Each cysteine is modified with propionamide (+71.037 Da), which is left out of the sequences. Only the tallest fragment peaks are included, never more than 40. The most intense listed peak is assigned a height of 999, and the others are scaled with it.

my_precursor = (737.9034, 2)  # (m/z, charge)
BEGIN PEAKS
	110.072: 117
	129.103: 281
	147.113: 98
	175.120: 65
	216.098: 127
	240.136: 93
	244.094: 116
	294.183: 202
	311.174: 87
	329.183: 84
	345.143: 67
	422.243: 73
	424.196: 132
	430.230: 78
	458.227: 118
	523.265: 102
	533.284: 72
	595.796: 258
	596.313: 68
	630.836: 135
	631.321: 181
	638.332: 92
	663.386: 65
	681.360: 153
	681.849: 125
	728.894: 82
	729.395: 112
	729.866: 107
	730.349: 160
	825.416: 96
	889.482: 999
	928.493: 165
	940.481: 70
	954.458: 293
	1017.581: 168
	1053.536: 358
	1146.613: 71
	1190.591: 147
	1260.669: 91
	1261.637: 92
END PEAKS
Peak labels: y1-18 129.103, y1 147.113, TN internal 216.098, NE internal 244.094, y2 294.183, b3-18 311.174, b3 329.183, TNE internal 345.143, y3 422.243, a4 430.230, b4 458.227, y11^2 630.836, y6 663.386, y12^2 681.360, p-18^2 728.894, p-17^2 729.395, y8 889.482, b9 940.481, y9 1017.581, y10 1146.613, y11 1260.669
Plausible peptides:
- LTNEKPEGALQFK [0.99]
Theoretical neutral mass: 1473.7827 Da; Share of listed intensity explained: 55%; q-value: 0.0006; Residues whose order the peaks leave open: P6-E7, G8-A9

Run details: Sample origin: Desulfofundulus sp. TPOSR. Recorded for this sample: strain: TPOSR (DSM 110707); genome: GCF_011393055.1; material: cells; treatment: lactate (20 mM) as electron donor; time: mid-exponential phase. Proteolysis: trypsin. The peptide ions were fragmented by HCD; the mass spectrometer was Orbitrap Exploris 480.